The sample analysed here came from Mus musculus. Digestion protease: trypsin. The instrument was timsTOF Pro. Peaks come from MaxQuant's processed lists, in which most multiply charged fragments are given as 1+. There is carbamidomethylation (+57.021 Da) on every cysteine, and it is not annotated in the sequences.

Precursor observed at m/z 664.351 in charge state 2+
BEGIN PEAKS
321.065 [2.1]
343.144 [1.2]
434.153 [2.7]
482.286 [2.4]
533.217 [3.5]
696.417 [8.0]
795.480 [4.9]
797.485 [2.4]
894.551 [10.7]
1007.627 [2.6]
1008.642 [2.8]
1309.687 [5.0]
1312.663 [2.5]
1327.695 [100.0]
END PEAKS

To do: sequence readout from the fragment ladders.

For the precursor at m/z 664.351 in charge state 2+, the neutral mass is 1326.687 Da.

Reading from the C-terminal end, the y series starts at water plus a proton (19.018):
y 482.286: +463.268 = a stretch of undetermined residues
y 696.417: +214.131 = possibly L/I + T (order not shown)
y 795.480: +99.063 = V
y 894.551: +99.071 = V
y 1007.627: +113.076 = L/I
Remaining mass between the last y ion and MH+: 320.07 = a gap consistent with C(+57.02) + C(+57.02)

b ladder as read from the N-terminus, with a proton (1.007) as the base:
b2 321.065: +320.058 = a gap consistent with C(+57.02) + C(+57.02)
b3 434.153: +113.088 = L/I
b4 533.217: +99.064 = V

These singly charged ions give only part of the sequence: [gap 320.058]LVV[gap 214.131][gap 463.268]. Each L may be isoleucine.

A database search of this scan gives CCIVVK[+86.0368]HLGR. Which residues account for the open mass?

Gap 320.058 -> C[+57.0215]C[+57.0215] (320.061)
Gap 214.131 -> K[+86.0368] (214.132)
Gap 463.268 -> HLGR (463.266)
Calculated mass 1326.690 Da; observed 1326.687 Da.

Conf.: 90%
Annotation: precursor (1327.695), y7 (894.551), y5 (696.417), y6 (795.480), b4 (533.217), b3 (434.153), y8 (1007.627), y4 (482.286), b2 (321.065)